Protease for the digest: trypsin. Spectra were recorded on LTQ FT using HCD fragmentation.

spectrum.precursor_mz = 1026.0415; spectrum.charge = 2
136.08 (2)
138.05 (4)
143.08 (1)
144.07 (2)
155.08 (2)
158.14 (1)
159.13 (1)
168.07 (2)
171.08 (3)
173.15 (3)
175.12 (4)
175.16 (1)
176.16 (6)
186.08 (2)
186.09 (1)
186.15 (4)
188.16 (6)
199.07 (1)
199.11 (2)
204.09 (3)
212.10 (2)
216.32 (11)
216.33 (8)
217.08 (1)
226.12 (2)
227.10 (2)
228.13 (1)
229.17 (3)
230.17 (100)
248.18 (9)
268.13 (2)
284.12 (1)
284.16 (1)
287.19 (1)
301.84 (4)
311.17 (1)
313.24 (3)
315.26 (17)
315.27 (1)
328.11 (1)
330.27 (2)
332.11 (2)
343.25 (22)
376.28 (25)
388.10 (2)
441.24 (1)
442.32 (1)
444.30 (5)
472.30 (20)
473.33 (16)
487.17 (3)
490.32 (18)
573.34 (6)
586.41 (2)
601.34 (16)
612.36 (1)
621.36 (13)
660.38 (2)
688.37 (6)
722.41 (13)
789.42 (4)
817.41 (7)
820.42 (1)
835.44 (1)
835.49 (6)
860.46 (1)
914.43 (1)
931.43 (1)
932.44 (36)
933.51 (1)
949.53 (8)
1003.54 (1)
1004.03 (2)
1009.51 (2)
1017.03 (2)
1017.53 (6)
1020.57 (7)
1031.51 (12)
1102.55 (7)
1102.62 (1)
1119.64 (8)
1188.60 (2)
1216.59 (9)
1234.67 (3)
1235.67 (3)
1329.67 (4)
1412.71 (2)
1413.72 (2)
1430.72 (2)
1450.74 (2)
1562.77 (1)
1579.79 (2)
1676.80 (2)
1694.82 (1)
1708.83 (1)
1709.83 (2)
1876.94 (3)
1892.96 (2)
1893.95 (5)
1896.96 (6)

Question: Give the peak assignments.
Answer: {"y1": 376.28, "y2": 490.32, "y3": 621.36, "y4": 722.41, "y5": 835.49, "y6": 949.53, "y7": 1020.57, "y8": 1119.64, "y9": 1234.67, "y11": 1450.74, "y12": 1579.79, "y13": 1708.83, "b1": 343.25, "b2": 472.30, "b3": 601.34, "b4": 688.37, "b5": 817.41, "b6": 932.44, "b7": 1031.51, "b8": 1102.55, "b9": 1216.59, "b10": 1329.67, "b11": 1430.72, "y7-NH3": 1003.54, "y12-NH3": 1562.77, "b6-H2O": 914.43, "b11-H2O": 1412.71, "a1": 315.26, "a2": 444.30, "a3": 573.34, "a4": 660.38, "a5": 789.42, "a9": 1188.60, "prec-H2O++": 1017.03, "prec-NH3++": 1017.53, "internal AN": 186.09, "internal ES-H2O": 199.07, "internal ES": 217.08, "internal NL": 228.13, "internal SED": 332.11, "cleaved tag": 230.17, "y9 isotope": 1235.67, "b11-H2O isotope": 1413.72, "y13 isotope": 1709.83}

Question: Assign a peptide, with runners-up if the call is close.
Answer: (tmt)-IEESEDVANLTMNK(tmt) (0.99)

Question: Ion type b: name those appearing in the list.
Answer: b1, b2, b3, b4, b5, b6, b7, b8, b9, b10 and b11.

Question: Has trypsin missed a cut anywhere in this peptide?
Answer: No.

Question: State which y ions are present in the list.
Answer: y1, y2, y3, y4, y5, y6, y7, y8, y9, y11, y12 and y13.